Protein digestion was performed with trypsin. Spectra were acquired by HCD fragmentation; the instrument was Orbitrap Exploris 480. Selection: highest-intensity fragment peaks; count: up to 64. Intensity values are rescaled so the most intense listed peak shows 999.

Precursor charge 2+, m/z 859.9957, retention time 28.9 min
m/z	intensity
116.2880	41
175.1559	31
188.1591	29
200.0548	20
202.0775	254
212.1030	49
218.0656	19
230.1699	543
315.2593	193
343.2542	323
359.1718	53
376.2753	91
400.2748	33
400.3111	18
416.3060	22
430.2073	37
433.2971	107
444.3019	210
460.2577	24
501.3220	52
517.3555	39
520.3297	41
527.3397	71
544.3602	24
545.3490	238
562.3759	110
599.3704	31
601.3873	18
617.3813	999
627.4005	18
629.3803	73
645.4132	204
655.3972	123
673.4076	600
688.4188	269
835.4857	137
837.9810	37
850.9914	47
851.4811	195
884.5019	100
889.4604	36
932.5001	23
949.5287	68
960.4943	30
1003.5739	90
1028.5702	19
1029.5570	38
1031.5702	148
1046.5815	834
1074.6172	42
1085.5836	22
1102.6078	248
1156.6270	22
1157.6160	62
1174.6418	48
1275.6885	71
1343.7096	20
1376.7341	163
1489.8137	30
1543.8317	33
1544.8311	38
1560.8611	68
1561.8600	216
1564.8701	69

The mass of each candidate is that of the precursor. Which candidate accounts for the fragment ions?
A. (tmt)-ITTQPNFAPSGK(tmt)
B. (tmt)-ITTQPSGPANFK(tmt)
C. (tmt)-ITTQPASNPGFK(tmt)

Result: A, (tmt)-ITTQPNFAPSGK(tmt). Count of matched b and y ions: 19 for A, 11 for B and 11 for C.

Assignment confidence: almost certain
Fragment matches:
internal-PN 212.1030
tag ion 230.1699
a1 315.2593
b1 343.2542
internal-PNF 359.1718
y1 376.2753
a2 416.3060
internal-PNFA 430.2073
y2 433.2971
b2 444.3019
a3 517.3555
y3 520.3297
b3-H2O 527.3397
b3 545.3490
y4-H2O 599.3704
y4 617.3813
a4 645.4132
b4-H2O 655.3972
b4 673.4076
y5 688.4188
y6 835.4857
prec-H2O^2+ 850.9914
prec-NH3^2+ 851.4811
b6 884.5019
y7-NH3 932.5001
y7 949.5287
a7 1003.5739
y8-H2O 1028.5702
y8-NH3 1029.5570
b7 1031.5702
y8 1046.5815
a8 1074.6172
b8-NH3 1085.5836
b8 1102.6078
y9-H2O 1156.6270
y9-NH3 1157.6160
y9 1174.6418
y10 1275.6885
b11 1343.7096
y11 1376.7341